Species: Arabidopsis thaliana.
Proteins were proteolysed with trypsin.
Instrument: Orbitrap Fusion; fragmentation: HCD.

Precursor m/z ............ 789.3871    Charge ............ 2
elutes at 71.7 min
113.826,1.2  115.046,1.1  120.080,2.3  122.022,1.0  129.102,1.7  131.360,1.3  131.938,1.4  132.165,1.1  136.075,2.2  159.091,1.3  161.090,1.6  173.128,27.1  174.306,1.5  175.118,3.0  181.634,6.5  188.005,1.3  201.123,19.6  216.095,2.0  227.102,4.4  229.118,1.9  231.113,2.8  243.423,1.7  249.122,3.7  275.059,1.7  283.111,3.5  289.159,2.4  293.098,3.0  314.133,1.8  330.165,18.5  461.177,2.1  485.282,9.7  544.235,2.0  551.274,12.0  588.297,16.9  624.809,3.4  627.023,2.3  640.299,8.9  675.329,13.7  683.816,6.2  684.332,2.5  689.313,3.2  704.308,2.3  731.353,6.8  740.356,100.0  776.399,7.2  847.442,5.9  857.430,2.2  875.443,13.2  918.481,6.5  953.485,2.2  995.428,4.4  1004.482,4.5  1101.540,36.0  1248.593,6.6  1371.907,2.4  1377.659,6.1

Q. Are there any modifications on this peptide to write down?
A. No, nothing to report.

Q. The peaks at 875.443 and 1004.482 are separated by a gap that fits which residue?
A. The observed gap, 129.039, agrees with the residue mass of glutamate (E), 129.043.

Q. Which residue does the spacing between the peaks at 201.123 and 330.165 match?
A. A difference of 129.042 is observed; it matches glutamate (E), residue mass 129.043.

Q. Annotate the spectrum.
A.
588.297  y5+
675.329  y6+ +S
875.443  y8+ +SL
1004.482  y9+ +E
1101.540  y10+ +P
551.274  y10++
624.809  y11++ +F
1377.659  y12+ +E
201.123  b2+ +TV
330.165  b3+ +E
129.102  y1-H2O+
857.430  y8-H2O+
173.128  a2+
227.102  int(PE)
229.118  int(VE)
314.133  int(PES)
120.080  immonium F

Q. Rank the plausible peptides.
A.
1. TVEFPESLSPDQTK (prob. 99%)